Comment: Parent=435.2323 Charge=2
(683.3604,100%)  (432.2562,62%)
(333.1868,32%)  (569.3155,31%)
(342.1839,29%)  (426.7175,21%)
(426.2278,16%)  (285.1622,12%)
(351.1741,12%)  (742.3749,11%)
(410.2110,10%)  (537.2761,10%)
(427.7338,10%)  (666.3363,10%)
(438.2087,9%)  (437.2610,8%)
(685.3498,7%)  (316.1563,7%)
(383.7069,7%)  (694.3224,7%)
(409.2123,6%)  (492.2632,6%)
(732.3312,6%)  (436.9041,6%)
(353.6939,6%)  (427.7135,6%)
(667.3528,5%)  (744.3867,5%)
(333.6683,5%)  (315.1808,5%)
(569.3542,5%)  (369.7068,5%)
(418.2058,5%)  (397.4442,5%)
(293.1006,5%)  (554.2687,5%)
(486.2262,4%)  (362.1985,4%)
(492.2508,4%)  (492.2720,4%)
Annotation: 333.1868 (y3 +ASR); 432.2562 (y4 +V); 569.3155 (y5 +H); 285.1622 (y5++); 683.3604 (y6 +N); 342.1839 (y6++); 438.2087 (b4); 537.2761 (b5 +V); 315.1808 (y3-H2O); 316.1563 (y3-NH3); 666.3363 (y6-NH3); 333.6683 (y6-NH3++); 426.2278 (prec-H2O++); 426.7175 (prec-NH3++)
Ranked matches:
- SVNHVASR	confident
PTMs: none
Chemical formula: C35H60N14O12
Matched intensity: 68%
Bonds covered: 4 of 7
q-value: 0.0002
Species: Phocaeicola dorei
Precursor neutral mass: 868.450 Da
Stretches of unproven order: S1-V2, A6-R8

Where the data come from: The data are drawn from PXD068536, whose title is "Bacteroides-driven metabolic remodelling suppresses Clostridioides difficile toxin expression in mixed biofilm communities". The specimen is from Phocaeicola dorei CL02T00C15. Sample conditions: strain: CL02T00C15; medium: SAB+ broth. Digestion protease: trypsin. Instrument for these spectra: timsTOF Pro.